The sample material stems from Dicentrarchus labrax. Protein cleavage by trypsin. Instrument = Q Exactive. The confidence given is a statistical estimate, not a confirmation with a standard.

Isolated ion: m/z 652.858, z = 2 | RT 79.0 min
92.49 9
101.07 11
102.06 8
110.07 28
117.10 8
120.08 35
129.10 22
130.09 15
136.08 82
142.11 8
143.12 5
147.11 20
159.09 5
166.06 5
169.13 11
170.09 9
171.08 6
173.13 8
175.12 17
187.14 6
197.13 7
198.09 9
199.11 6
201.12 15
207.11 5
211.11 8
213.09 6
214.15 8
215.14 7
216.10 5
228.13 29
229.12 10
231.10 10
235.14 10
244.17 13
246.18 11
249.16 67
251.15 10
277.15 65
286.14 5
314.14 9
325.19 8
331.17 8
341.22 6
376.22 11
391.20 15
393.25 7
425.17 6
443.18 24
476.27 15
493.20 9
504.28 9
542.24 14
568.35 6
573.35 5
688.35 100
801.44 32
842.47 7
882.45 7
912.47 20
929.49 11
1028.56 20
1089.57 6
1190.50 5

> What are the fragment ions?
101.07 → imm(Q)
102.06 → imm(E)
129.10 → y1-H2O
130.09 → y1-NH3
136.08 → imm(Y)
147.11 → y1
201.12 → internal-EV-CO
211.11 → internal-EV-H2O
213.09 → internal-PD
228.13 → internal-VQ
229.12 → internal-EV
231.10 → internal-TE
246.18 → y2
249.16 → a2
277.15 → b2
314.14 → internal-PDT
341.22 → internal-VQI
376.22 → b3
391.20 → internal-YVQ
443.18 → internal-PDTE
476.27 → y4
504.28 → b4
542.24 → internal-PDTEV
688.35 → y6
801.44 → y7
929.49 → y8
1028.56 → y9

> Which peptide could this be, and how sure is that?
IYVQIPDTEVK - near certain